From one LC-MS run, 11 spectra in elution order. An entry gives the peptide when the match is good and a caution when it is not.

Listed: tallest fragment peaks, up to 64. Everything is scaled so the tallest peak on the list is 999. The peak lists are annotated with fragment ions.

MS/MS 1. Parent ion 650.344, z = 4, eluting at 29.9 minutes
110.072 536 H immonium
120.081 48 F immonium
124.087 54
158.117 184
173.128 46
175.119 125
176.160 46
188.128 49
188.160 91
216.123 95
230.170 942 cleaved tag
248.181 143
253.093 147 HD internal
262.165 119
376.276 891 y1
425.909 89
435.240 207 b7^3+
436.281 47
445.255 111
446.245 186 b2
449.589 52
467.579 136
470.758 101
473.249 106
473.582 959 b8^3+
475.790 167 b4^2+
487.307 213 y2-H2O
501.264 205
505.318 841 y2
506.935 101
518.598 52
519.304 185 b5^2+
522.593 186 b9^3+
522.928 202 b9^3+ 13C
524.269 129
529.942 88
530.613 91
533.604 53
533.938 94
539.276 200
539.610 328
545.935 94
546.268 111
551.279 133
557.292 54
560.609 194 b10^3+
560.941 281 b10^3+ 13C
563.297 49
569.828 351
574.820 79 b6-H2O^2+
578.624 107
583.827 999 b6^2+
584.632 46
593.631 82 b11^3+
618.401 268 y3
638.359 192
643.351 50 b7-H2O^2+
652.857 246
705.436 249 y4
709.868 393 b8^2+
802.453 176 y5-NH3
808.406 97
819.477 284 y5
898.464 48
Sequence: (+229.16)-SEFK(+229.16)SEHDM(+15.99)NVNSLEK(+229.16) via the M+1 peak
Reliability: 0.98
Chemical formula: C103[13C]12H184N25[15N]3O37S
Residues the ladder does not order: S1-E2, F3-K4

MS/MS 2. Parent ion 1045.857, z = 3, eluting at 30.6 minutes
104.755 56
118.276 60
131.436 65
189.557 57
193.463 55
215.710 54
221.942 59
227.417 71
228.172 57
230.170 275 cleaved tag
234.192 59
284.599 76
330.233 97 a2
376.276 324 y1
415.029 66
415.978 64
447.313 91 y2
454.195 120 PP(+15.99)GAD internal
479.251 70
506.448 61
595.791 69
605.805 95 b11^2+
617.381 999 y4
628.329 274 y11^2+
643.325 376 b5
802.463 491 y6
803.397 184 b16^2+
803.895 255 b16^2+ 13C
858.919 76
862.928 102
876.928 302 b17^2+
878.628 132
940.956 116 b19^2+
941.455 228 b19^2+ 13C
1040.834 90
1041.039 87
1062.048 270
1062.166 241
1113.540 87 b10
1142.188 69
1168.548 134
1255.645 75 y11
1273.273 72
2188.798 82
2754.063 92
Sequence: (+229.16)-GAP(+15.99)GDRGEAGPP(+15.99)GPAGFAGPP(+15.99)GADGQP(+15.99)GAK(+229.16)
Reliability: 0.35

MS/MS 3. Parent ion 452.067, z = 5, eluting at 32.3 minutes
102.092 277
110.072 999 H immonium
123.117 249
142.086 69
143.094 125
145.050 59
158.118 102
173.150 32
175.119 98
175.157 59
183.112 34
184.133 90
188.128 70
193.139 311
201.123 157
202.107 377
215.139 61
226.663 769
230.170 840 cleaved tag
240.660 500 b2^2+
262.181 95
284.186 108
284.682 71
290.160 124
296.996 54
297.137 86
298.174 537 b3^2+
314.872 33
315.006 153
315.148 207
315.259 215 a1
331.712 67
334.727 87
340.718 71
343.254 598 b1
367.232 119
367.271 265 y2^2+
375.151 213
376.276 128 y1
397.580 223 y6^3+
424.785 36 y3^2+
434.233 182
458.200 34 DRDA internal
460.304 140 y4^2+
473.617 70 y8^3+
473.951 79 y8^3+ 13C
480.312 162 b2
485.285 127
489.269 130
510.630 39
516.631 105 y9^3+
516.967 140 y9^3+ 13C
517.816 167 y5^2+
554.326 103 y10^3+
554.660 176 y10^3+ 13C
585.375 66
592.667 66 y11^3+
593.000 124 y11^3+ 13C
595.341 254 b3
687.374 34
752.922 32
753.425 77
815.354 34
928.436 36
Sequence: (+229.16)-LHDLELDRDADK(+229.16)K(+229.16) via the M+1 peak
Reliability: 0.99
Chemical formula: C90[13C]12H170N23[15N]3O30
Residues the ladder does not order: L6-D7

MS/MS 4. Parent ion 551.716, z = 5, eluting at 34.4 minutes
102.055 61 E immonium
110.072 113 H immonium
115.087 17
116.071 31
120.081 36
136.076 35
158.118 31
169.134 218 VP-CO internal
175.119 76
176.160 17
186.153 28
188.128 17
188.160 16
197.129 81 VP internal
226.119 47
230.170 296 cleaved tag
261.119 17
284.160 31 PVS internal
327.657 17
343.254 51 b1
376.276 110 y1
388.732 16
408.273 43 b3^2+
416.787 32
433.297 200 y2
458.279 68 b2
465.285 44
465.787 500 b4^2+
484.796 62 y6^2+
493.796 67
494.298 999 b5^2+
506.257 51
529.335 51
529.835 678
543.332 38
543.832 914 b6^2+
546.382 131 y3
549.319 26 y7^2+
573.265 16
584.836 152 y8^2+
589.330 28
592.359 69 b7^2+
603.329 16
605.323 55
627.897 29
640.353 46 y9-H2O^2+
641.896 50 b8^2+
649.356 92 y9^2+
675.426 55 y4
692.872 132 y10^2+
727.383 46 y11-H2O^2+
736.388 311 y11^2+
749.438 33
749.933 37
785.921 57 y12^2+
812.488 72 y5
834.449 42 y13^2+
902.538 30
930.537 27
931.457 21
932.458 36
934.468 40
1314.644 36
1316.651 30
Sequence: (+229.16)-LDK(+229.16)DGVPVSSEAERHELGK(+229.16) via the M+1 peak
Reliability: 0.99
Chemical formula: C111[13C]12H204N29[15N]3O38
Residues the ladder does not order: none

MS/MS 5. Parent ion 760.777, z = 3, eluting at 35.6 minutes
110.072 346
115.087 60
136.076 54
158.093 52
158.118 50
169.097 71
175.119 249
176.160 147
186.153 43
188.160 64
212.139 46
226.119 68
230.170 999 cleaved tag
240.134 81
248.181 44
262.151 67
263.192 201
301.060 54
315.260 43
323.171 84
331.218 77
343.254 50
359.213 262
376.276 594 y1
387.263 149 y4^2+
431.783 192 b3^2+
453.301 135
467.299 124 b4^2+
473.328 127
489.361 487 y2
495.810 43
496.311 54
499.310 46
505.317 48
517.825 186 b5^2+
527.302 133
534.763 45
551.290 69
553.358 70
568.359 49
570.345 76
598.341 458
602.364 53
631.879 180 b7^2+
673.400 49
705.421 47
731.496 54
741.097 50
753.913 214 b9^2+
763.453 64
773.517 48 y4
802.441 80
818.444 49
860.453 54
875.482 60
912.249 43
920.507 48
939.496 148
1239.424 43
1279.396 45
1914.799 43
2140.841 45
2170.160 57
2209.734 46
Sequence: (+229.16)-FK(+229.16)QATVEEDQRIK(+229.16) via the M+1 peak
Reliability: 0.85
Chemical formula: C93[13C]12H174N23[15N]3O29
Residues the ladder does not order: F1-Q3, V6-E7, E8-D9, Q10-R11

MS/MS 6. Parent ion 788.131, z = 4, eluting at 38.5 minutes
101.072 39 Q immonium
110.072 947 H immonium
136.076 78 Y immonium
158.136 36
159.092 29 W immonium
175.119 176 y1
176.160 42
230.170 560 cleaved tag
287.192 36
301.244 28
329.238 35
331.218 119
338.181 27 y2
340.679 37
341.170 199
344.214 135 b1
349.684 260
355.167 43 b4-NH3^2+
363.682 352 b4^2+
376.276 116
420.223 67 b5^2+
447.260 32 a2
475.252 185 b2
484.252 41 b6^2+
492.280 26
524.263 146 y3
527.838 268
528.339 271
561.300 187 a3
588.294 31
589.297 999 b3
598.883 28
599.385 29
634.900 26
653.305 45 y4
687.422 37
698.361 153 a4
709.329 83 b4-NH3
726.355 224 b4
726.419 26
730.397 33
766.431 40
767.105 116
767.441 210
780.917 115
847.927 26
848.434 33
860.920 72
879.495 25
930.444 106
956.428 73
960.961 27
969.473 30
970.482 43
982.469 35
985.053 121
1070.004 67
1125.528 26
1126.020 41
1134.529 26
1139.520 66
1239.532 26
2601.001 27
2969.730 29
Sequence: (+229.16)-NMNHIQSDN(+0.98)EYK(+229.16)QDYREWYR via the M+1 peak
Reliability: 0.60
Could also be: (+229.16)-NMNHIQSDNEYK(+229.16)Q(+0.98)DYREWYR via the M+1 peak (0.25)

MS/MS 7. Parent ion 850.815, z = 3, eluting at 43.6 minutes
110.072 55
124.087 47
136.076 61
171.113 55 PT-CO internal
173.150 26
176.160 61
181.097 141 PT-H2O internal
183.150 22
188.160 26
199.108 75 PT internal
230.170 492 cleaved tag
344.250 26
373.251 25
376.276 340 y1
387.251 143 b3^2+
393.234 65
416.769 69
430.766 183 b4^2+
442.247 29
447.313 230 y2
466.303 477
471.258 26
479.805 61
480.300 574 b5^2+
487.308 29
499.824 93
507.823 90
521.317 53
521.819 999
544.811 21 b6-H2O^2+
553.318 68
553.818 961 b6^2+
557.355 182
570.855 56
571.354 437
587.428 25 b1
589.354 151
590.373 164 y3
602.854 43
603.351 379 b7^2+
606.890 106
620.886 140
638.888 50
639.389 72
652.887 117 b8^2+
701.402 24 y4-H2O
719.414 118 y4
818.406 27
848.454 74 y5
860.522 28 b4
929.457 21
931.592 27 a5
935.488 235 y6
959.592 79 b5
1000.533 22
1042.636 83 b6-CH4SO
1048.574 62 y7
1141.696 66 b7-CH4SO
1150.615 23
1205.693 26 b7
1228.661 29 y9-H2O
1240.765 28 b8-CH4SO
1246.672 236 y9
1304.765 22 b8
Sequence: (+229.16)-K(+229.16)GESVM(+15.99)VVPTLSEEE(+14.02)AK(+229.16)
Reliability: 0.90
Chemical formula: C103[13C]12H195N22[15N]3O36S
Residues the ladder does not order: G2-E3, P9-T10

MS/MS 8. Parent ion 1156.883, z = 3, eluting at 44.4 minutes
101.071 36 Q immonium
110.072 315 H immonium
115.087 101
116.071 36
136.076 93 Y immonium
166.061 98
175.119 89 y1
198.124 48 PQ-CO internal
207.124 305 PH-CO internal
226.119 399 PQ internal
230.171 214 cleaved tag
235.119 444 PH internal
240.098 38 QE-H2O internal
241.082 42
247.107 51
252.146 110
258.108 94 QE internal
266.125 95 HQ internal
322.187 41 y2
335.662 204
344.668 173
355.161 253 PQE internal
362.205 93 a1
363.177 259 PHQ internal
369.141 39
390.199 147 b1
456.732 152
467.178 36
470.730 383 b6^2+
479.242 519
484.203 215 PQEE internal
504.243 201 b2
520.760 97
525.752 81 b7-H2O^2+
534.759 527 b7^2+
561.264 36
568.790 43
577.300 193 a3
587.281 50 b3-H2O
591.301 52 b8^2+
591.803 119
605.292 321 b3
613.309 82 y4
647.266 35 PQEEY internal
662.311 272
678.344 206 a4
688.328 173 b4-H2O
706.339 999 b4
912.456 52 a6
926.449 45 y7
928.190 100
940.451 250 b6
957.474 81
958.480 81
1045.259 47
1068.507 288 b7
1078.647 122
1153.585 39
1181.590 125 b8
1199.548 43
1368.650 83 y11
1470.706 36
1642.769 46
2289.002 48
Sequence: (+229.16)-C(+57.02)NTTPHQIPQEEYTATGLEE(+14.02)NAQYQFR
Reliability: 0.20
Could also be: (+229.16)-C(+57.02)NTTPHQIPQEEYTATGLE(+14.02)ENAQYQFR (0.20)

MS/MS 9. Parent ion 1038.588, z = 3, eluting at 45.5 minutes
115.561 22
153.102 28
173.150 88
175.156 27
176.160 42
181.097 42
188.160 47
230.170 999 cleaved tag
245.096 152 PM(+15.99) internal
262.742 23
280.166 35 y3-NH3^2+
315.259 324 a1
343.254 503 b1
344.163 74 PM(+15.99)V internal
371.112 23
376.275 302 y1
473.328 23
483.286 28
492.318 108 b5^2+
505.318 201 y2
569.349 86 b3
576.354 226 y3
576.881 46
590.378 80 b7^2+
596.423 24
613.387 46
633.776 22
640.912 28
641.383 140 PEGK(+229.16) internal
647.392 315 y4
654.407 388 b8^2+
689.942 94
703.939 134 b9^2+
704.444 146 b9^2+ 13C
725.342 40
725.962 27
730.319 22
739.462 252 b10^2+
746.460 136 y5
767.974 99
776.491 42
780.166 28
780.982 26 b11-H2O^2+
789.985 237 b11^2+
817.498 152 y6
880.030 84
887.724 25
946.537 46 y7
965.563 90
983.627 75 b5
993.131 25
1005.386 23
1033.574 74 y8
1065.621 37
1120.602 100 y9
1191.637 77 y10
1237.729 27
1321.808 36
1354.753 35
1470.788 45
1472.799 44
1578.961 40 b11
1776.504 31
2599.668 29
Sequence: (+229.16)-LPEGK(+229.16)PVQVATPM(+15.99)VASSEAVAAEK(+229.16) via the M+1 peak
Reliability: 0.90
Could also be: (+229.16)-LPEGK(+229.16)PVQVATP(+15.99)MVASSEAVAAEK(+229.16) via the M+1 peak (0.10)
Chemical formula: C129[13C]12H237N30[15N]3O42S
Residues the ladder does not order: P2-E3, G4-K5, P6-V7, P12-V14

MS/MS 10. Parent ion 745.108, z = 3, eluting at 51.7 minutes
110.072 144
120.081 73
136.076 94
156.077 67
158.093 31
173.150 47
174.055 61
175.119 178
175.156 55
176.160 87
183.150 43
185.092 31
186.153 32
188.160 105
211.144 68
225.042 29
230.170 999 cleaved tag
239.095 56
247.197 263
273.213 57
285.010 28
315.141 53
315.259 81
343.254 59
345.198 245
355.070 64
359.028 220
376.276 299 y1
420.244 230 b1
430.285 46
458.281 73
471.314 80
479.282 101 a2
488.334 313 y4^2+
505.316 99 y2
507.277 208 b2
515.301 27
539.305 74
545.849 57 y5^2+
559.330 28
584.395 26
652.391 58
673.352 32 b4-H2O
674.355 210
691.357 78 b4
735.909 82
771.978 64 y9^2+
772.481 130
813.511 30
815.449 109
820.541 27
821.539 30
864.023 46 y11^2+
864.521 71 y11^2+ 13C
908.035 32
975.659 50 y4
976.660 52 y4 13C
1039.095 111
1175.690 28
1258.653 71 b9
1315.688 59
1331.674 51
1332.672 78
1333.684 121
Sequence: (+229.16)-W(+3.99)SPSPLIEDLK(+229.16)EK(+229.16)
Reliability: 0.90
Chemical formula: C94[13C]12H172N19[15N]3O29
Residues the ladder does not order: P3-S4, P5-E8, L10-K11

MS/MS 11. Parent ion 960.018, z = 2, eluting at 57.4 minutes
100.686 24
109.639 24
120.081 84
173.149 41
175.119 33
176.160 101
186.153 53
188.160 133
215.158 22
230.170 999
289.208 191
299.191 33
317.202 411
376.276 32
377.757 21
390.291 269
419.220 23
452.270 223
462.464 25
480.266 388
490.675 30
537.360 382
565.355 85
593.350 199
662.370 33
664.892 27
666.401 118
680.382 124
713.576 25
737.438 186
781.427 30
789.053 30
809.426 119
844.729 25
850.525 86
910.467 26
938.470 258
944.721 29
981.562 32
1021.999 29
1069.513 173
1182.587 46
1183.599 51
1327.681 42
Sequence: unassigned

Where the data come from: The origin of the sample is Mus musculus. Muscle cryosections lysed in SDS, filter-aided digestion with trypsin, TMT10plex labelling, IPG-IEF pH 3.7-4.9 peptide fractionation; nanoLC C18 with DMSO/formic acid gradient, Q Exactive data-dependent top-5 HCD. Sample details: strain: C57BL/6 background; material: tibialis anterior muscle; health: mixed: healthy and Duchenne muscular dystrophy models; multiplexed genotypes: wild type, mdx, mdx52 (3 mice each); fraction: IEF fraction 71. Proteolysis was carried out with trypsin. Acquisition: HCD on Q Exactive.